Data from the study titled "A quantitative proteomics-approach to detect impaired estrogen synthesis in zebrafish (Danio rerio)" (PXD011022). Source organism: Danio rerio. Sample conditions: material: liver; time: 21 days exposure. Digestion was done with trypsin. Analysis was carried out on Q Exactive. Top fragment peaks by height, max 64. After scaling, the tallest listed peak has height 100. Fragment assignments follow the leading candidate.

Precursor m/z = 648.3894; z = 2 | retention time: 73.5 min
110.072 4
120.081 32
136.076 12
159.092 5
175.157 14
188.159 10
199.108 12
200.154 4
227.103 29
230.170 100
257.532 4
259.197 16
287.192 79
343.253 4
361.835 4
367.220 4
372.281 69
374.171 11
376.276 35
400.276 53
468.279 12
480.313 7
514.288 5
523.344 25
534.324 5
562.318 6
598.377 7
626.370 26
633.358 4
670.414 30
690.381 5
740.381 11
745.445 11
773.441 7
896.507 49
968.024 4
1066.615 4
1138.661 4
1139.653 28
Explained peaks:
| m/z | ion |
|---|---|
| 376.276 | y1+ +K[TMT6plex] |
| 523.344 | y2+ +F |
| 670.414 | y3+ +F |
| 896.507 | y5+ +PE |
| 287.192 | b1+ +[TMT6plex]-G |
| 400.276 | b2+ +L |
| 626.370 | b4+ +PE |
| 773.441 | b5+ +F |
| 259.197 | a1+ |
| 372.281 | a2+ |
| 598.377 | a4+ |
| 745.445 | a5+ |
| 199.108 | PE-CO internal |
| 227.103 | PE internal |
| 374.171 | PEF internal |
| 120.081 | Imm-F |
| 230.170 | whole tag |
Likeliest peptide: [TMT6plex]-GLPEFFK[TMT6plex], 0.98
Modifications: a TMT 6/10/11-plex tag on the N-terminus and a TMT 6/10/11-plex tag on K7; Elemental formula: C58[13C]8H100N10[15N]2O14; Theoretical neutral mass: 1294.7691 Da; Precursor error: -3.7 ppm; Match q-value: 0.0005; Taxon: Danio rerio; Order not shown by the fragments: P3-E4